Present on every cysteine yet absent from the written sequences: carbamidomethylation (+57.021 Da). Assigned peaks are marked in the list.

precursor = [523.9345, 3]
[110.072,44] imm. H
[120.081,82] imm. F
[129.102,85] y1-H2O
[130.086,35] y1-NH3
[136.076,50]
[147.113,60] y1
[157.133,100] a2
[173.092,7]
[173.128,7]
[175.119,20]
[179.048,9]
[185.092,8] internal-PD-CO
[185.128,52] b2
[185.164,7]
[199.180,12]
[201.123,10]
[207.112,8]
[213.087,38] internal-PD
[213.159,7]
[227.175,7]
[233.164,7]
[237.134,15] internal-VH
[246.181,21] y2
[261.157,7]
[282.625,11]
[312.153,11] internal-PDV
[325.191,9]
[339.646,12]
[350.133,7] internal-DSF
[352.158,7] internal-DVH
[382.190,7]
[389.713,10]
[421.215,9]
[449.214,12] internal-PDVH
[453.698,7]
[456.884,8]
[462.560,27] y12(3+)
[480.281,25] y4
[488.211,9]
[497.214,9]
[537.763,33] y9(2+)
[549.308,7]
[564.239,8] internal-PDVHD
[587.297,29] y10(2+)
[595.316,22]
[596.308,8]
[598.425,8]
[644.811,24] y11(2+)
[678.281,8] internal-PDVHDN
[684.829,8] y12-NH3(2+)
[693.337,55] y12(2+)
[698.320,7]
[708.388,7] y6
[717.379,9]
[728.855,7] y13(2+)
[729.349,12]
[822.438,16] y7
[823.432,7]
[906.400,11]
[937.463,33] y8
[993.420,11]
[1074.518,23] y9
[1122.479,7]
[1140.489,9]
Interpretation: LAPDVHDNIDSFVK [99%]
Mods: none
Theoretical neutral mass: 1568.7835 Da
Backbone bonds with an ion: 11 of 13
From protein: Histone acetyltransferase type B catalytic subunit (A0A7M7QH56)
Position in protein: 103-116
Organism: Nasonia vitripennis
Precursor neutral mass: 1568.782 Da

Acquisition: organism=Nasonia vitripennis. The proteins had been digested by trypsin. The measurements were made on Q Exactive HF.